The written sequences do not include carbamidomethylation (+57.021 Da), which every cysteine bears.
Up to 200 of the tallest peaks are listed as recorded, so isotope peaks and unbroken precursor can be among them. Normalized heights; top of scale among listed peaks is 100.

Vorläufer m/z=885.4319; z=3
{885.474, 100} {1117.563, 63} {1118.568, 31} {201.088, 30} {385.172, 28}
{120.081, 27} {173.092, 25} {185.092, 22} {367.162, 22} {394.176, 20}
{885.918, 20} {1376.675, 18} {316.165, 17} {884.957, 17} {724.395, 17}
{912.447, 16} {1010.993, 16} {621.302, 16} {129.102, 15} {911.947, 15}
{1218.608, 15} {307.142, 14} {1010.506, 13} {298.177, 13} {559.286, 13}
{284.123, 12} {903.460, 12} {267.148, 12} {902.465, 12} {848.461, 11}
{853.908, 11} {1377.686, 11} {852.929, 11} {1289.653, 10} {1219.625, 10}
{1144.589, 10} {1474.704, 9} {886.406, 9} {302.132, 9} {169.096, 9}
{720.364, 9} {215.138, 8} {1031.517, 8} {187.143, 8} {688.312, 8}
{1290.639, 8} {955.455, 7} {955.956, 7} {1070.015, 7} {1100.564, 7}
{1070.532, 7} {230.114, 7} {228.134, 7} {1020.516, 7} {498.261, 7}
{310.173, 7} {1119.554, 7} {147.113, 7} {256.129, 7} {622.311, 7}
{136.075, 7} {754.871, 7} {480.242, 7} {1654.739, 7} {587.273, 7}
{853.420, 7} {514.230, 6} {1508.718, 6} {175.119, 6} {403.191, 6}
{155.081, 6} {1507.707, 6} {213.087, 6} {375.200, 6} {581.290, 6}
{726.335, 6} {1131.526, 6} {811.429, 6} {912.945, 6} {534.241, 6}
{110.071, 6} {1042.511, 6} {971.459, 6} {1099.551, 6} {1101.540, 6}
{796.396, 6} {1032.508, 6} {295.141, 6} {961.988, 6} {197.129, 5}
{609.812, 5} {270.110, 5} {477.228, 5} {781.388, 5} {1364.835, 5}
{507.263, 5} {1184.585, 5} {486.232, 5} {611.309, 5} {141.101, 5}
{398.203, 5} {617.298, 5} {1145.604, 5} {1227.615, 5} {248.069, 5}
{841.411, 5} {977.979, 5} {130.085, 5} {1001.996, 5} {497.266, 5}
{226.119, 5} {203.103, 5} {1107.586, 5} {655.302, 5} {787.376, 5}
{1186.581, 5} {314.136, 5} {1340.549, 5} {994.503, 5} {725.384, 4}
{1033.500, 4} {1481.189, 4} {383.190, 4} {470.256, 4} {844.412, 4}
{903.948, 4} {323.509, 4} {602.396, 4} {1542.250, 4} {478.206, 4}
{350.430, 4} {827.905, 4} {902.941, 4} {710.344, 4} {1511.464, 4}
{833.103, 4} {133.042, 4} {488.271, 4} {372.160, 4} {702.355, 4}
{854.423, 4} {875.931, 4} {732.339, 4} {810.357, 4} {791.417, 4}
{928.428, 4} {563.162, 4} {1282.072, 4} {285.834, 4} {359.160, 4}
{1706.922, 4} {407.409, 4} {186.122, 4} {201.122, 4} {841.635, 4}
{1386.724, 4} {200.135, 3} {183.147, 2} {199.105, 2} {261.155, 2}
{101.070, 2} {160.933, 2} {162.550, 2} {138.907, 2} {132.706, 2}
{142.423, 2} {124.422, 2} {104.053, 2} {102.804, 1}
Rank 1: AETTLTQSPAFMSATPGDKVNISCK
ID confidence: very high, 99%
Mods: only the fixed ones
Elemental formula: C112H184N30O40S2
Calculated mass: 2653.2728 Da
Error: +0.4 ppm
Intensity explained: 48%
Backbone bonds with an ion: 19 of 24
Precursor neutral mass: 2653.274 Da
Fragment annotation:
* 101.070 = imm. Q
* 104.053 = imm. M
* 120.081 = imm. F
* 129.102 = y_1-H2O
* 130.085 = y_1-NH3
* 133.042 = imm. C(cam)
* 141.101 = internal PA-CO
* 147.113 = y_1
* 155.081 = internal PG
* 169.096 = internal PA
* 173.092 = a_2
* 185.092 = internal SP
* 187.143 = internal TL-CO
* 197.129 = internal TL-H2O
* 201.088 = b_2
* 201.122 = internal IS
* 203.103 = internal TT
* 215.138 = internal TL
* 228.134 = internal NI
* 230.114 = internal TQ
* 248.069 = internal SC
* 256.129 = internal SPA
* 270.110 = internal PGD
* 284.123 = b_3-H2O
* 302.132 = b_3
* 307.142 = y_2
* 316.165 = internal PAF
* 385.172 = b_4-H2O
* 394.176 = y_3
* 398.203 = internal PGDK
* 498.261 = b_5-H2O
* 507.263 = y_4
* 534.241 = internal PAFMS
* 559.286 = y_10^2+
* 609.812 = y_11^2+
* 621.302 = y_5
* 622.311 = y_5 isotope
* 702.355 = y_6-H2O
* 720.364 = y_6
* 827.905 = y_15^2+
* 848.461 = y_7
* 902.941 = y_17-H2O^2+
* 911.947 = y_17^2+
* 912.447 = y_17^2+ isotope
* 912.945 = y_17^2+ 2nd isotope
* 955.455 = y_18^2+
* 955.956 = y_18^2+ isotope
* 1010.993 = y_19-NH3^2+
* 1020.516 = y_9
* 1070.015 = y_20^2+
* 1099.551 = y_10-H2O
* 1100.564 = y_10-H2O isotope
* 1117.563 = y_10
* 1118.568 = y_10 isotope
* 1218.608 = y_11
* 1227.615 = y_23^2+
* 1289.653 = y_12
* 1376.675 = y_13
* 1377.686 = y_13 isotope
* 1507.707 = y_14
* 1508.718 = y_14 isotope

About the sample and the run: The sample: run type: standard. The fragmentation method was HCD. Material: synthetic peptides.